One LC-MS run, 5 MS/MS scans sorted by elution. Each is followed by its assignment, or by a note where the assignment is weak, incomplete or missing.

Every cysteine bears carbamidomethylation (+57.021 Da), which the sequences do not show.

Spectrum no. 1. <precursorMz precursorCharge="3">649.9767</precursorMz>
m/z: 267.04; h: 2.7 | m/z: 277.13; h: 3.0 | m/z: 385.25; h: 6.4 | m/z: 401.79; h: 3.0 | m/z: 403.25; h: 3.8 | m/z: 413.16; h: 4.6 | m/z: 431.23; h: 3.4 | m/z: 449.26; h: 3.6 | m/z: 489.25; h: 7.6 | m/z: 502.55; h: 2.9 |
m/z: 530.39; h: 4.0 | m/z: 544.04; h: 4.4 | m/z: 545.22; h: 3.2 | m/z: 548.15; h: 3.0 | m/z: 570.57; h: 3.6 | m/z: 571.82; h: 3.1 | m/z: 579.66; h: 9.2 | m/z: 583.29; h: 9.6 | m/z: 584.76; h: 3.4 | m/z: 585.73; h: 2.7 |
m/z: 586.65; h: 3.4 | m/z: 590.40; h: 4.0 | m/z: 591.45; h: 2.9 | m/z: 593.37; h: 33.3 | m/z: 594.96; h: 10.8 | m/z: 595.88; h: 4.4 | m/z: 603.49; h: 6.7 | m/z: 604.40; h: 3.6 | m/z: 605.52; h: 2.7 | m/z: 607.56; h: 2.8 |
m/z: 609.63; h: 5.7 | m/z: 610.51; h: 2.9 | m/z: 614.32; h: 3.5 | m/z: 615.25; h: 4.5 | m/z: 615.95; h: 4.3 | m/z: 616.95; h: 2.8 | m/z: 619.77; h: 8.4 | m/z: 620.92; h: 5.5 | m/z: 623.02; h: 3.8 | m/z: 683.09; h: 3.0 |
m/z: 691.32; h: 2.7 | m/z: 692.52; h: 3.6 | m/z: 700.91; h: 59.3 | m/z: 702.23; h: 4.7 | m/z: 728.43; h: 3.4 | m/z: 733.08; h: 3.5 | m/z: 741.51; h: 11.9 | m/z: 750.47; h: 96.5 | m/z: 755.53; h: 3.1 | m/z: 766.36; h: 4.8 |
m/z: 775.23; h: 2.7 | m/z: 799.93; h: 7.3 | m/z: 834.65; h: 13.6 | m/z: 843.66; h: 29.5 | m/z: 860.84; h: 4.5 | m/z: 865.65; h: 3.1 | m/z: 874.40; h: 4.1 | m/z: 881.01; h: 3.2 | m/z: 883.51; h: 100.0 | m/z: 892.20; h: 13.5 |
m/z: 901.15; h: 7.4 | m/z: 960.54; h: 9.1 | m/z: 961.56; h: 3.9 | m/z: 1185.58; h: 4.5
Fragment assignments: 489.25 y5, 603.49 y6 +N, 766.36 y7 +Y, 960.54 y9 +GH, 1185.58 y11 +PQ, 593.37 y11++, 700.91 y13++ +TN, 750.47 y14++ +V, 799.93 y15++ +V, 843.66 y16++ +S, 901.15 y17++ +N(deam), 449.26 b4, 741.51 y14-H2O++, 834.65 y16-H2O++, 892.20 y17-H2O++, 530.39 b5-H2O, 961.56 y9 isotope
Likeliest peptide: FN(deam)SVVTNPQGHYNPSTGK
Match confidence: 0.95
Backbone bonds with an ion: 10 of 17 | Residues whose order the peaks leave open: T6-N7, P8-Q9, G10-H11, P14-K18

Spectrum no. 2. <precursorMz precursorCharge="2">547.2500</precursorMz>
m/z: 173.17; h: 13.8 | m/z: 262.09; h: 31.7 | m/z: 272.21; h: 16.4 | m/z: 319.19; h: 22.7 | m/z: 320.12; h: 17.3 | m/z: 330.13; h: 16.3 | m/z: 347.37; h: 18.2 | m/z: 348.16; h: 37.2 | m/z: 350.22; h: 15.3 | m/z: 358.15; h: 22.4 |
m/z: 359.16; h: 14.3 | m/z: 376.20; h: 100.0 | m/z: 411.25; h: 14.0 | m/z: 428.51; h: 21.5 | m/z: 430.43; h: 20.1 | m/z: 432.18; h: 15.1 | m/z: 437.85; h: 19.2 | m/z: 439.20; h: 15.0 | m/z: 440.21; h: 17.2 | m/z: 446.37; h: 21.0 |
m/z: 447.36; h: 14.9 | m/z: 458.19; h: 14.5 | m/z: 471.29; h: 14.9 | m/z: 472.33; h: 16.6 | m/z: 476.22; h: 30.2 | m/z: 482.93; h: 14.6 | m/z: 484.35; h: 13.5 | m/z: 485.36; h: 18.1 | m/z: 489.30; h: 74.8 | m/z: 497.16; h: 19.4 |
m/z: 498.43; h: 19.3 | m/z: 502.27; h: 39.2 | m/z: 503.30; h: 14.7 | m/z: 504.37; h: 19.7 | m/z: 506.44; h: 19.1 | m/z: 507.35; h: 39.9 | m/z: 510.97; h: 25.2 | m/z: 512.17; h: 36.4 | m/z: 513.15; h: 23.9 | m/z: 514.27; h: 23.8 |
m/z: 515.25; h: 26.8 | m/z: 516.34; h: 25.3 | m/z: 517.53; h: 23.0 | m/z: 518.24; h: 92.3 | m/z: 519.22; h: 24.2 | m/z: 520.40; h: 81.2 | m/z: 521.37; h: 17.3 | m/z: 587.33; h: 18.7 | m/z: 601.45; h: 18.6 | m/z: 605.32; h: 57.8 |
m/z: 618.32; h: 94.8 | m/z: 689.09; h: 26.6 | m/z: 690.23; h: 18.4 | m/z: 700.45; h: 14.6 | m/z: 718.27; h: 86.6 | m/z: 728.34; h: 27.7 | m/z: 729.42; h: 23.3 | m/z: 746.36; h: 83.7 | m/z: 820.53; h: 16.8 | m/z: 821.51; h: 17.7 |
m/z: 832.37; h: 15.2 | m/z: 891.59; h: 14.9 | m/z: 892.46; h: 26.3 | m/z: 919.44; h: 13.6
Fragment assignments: 262.09 y2 +SR, 376.20 y3 +N, 489.30 y4 +L, 618.32 y5 +E, 746.36 y6 +Q, 439.20 y7++ +M, 348.16 b3 +(fo)-STM, 476.22 b4 +Q, 605.32 b5 +E, 718.27 b6 +L, 832.37 b7 +N, 919.44 b8 +S, 358.15 y3-H2O, 471.29 y4-H2O, 728.34 y6-H2O, 330.13 b3-H2O, 458.19 b4-H2O
Likeliest peptide: (fo)-STMQELNSR
Match confidence: 0.85
Runners-up: something else [0.15]
Backbone bonds with an ion: 7 of 8 | Residues whose order the peaks leave open: S1-T2

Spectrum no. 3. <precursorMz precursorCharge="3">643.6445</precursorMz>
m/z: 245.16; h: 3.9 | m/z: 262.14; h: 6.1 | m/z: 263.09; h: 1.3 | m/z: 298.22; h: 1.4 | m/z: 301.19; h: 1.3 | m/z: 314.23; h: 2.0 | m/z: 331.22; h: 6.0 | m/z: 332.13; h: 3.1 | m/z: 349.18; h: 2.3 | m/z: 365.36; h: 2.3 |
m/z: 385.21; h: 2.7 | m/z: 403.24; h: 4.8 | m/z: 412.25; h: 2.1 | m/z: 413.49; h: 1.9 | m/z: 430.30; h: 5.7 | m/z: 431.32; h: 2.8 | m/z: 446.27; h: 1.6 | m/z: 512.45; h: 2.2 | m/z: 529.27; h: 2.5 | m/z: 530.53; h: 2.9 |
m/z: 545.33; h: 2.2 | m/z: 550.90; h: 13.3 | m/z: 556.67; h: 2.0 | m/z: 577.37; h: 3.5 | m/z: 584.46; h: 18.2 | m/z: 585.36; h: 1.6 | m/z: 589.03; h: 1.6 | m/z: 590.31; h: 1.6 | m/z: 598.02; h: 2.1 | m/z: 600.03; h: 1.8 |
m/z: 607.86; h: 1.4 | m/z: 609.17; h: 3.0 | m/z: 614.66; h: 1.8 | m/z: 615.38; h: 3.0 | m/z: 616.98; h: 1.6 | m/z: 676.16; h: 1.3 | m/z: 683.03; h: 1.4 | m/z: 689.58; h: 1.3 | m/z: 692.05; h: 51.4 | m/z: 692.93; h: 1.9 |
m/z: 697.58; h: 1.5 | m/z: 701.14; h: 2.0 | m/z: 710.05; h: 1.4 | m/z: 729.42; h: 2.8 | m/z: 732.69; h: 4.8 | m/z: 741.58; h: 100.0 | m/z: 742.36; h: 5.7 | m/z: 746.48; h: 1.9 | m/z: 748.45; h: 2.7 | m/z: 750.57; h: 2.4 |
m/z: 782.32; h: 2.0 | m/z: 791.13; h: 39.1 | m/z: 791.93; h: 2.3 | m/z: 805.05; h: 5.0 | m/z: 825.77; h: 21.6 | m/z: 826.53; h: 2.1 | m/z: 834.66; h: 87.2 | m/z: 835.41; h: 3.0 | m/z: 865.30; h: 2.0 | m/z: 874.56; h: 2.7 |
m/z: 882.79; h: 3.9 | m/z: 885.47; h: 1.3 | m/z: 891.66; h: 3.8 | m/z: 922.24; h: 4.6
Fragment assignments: 748.45 y7, 584.46 y11++, 692.05 y13++ +TN, 741.58 y14++ +V, 791.13 y15++ +V, 834.66 y16++ +S, 262.14 b2 +FN, 349.18 b3 +S, 550.90 y16-H2O+++, 331.22 b3-H2O, 529.27 b5-H2O, 825.77 y16-H2O++ or y16-NH3++
Likeliest peptide: FNSVVTNPQGHYNPST(-h2o)GK
Match confidence: 0.45
Runners-up: FNSVVTNPQGHYNPS(-h2o)TGK [0.40]; something else [0.15]
The peaks do not settle the modification site.

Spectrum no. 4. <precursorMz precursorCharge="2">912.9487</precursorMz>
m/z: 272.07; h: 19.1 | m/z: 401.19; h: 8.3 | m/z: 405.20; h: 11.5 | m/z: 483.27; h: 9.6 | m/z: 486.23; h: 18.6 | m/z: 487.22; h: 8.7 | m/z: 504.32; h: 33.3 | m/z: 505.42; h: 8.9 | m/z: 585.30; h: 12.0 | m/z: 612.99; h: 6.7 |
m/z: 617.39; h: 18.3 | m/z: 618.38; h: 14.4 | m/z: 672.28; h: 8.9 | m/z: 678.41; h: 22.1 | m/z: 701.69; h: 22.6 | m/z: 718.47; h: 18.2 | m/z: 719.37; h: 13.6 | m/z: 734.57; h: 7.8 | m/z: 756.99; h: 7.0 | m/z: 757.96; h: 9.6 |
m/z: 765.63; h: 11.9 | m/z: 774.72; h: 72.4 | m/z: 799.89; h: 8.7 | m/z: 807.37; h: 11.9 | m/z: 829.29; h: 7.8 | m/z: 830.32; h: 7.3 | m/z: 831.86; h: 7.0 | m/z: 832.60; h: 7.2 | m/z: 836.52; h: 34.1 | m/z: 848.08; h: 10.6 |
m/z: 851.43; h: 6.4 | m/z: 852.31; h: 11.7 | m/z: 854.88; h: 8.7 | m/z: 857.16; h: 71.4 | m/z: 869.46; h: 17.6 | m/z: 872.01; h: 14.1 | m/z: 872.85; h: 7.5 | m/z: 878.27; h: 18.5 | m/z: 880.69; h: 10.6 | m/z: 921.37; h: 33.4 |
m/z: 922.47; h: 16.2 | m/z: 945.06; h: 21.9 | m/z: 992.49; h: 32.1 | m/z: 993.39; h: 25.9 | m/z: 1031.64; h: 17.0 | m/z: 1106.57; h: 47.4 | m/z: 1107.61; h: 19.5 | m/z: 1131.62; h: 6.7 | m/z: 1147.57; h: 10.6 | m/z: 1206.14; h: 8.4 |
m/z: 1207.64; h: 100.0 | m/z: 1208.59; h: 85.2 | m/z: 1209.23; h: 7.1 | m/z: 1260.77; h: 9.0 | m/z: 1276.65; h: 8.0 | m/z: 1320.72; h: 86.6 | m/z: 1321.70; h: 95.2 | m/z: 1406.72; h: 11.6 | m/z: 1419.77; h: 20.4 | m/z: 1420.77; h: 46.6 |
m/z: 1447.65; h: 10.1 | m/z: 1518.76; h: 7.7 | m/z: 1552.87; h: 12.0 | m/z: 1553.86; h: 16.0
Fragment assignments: 401.19 y3 +EPR, 678.41 y5 +NY, 807.37 y6 +E, 921.37 y7 +N, 992.49 y8 +A, 1106.57 y9 +N, 1207.64 y10 +T, 1320.72 y11 +I, 1419.77 y12 +V, 774.72 y13++ +K, 405.20 b3 +FEK, 504.32 b4 +V, 617.39 b5 +I, 718.47 b6 +T, 832.60 b7 +N, 1260.77 b11, 1552.87 b13 +YE, 765.63 y13-H2O++, 486.23 b4-H2O, 1406.72 b12-NH3, 505.42 b4 isotope, 922.47 y7 isotope, 993.39 y8 isotope, 1107.61 y9 isotope, 1208.59 y10 isotope
Likeliest peptide: FEKVITNANENYEPR isolated at M+1
Match confidence: 0.99
Backbone bonds with an ion: 12 of 14 | Residues whose order the peaks leave open: F1-E2, P14-R15

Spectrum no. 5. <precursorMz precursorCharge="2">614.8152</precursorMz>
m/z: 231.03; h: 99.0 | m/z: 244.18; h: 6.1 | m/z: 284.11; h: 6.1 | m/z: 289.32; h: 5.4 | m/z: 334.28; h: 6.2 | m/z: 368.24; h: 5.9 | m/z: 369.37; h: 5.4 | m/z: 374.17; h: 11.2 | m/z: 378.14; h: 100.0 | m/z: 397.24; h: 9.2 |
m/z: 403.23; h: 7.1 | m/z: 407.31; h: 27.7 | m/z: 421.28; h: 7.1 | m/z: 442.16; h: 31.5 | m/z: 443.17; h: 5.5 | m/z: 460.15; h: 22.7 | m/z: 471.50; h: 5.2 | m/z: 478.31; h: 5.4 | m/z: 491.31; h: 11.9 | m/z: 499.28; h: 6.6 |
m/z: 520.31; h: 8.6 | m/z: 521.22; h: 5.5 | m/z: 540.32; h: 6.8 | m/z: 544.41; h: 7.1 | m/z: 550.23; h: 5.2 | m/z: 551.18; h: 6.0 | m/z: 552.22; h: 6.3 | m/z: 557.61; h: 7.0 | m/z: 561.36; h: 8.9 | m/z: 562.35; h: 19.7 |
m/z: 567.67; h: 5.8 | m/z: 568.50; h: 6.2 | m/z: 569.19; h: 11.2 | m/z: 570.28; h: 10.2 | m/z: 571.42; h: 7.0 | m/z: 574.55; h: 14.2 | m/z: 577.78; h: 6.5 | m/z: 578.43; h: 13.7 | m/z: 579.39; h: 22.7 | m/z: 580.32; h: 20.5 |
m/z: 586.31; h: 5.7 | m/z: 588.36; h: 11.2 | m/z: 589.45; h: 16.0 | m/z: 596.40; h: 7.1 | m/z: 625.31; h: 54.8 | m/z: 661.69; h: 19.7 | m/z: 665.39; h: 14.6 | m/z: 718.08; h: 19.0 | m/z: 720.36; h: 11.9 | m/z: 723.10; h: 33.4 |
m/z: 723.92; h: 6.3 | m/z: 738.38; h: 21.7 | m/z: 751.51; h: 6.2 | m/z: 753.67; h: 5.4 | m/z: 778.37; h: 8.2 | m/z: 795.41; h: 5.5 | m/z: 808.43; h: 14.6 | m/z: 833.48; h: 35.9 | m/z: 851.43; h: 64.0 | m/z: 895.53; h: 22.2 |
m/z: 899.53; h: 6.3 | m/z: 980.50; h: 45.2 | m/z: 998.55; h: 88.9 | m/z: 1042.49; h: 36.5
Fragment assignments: 231.03 y2 +PD, 378.14 y3 +F, 491.31 y4 +L, 751.51 y6 +FL, 808.43 y7 +G, 895.53 y8 +S, 1042.49 y9 +F, 334.28 b3 +SVF, 421.28 b4 +S, 478.31 b5 +G, 625.31 b6 +F, 738.38 b7 +L, 851.43 b8 +L, 998.55 b9 +F, 586.31 y5-H2O, 403.23 b4-H2O, 460.15 b5-H2O, 720.36 b7-H2O, 833.48 b8-H2O, 980.50 b9-H2O
Likeliest peptide: SVFSGFLLFPD
Match confidence: 0.99
Backbone bonds with an ion: 8 of 10 | Residues whose order the peaks leave open: S1-V2, P10-D11

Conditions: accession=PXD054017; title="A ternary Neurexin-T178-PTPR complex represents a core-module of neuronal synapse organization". The study covers Mus musculus and Rattus norvegicus. Multi-epitope affinity purifications with many antibodies against synaptic proteins, using solubilized mouse brain membranes, were analysed by label-free MS to map trans-synaptic protein networks; IgG and target-knockout APs serve as negative controls. Knockdown of the tetraspanin T178B in cultured neurons tested its role in the Neurexin-T178-PTPR core module. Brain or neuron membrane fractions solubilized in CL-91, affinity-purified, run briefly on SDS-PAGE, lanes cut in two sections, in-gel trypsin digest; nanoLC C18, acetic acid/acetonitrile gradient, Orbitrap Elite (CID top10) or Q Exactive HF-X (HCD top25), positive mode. Experimental condition: material: brain membrane fraction; treatment: control IgG affinity purification; method: Orbitrap Elite, CID top10. The peptides come from proteins digested with trypsin. Fragmentation was done with CID. Fragment tolerance: 0.5 m/z.